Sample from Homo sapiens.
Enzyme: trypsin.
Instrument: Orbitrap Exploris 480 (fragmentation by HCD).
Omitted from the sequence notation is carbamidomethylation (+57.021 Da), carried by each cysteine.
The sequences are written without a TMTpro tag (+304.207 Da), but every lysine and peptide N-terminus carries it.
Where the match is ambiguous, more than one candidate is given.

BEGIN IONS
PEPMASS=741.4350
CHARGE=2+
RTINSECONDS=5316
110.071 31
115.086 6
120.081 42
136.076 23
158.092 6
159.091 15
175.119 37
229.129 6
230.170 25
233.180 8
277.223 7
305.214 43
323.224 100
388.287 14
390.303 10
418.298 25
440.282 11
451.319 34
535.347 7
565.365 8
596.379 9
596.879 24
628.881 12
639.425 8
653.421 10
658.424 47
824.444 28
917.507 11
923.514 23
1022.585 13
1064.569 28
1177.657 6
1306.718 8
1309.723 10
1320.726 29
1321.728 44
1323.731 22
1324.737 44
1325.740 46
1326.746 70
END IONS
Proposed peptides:
1. LFSGDVVLTAR (secure, 99%)
Mods: only the fixed ones
Error: -1.3 ppm
Explained intensity: 35%
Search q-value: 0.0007
Source protein: Carbonyl reductase [NADPH] 1 (CBR1, P16152)
Residues: 28-38
Taxon: Homo sapiens
Observed mass: 1480.855 Da
Order taken from the database: S3-D5, L8-A10
Fragment assignments: {"658.424": "y6", "305.214": "cleaved tag", "120.081": "F immonium", "175.119": "y1", "824.444": "b5", "1064.569": "y10", "418.298": "b1", "923.514": "b6", "1022.585": "b7", "917.507": "y9", "390.303": "a1", "565.365": "b2", "229.129": "y2-NH3", "158.092": "y1-NH3"}